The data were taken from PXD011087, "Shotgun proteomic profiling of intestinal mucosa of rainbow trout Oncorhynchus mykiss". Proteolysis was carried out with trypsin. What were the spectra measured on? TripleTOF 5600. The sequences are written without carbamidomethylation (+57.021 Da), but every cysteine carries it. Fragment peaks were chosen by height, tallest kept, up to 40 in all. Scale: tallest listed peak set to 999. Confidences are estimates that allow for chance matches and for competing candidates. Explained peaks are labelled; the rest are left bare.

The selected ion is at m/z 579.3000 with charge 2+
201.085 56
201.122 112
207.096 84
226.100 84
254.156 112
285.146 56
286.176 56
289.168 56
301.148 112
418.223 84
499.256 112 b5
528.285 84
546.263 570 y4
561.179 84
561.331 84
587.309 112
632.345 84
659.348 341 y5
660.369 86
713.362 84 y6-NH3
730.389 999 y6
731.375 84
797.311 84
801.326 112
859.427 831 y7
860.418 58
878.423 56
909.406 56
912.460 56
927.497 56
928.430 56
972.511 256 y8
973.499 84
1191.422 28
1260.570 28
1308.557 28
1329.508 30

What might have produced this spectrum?
ANLEAIQNER (confidence 0.99)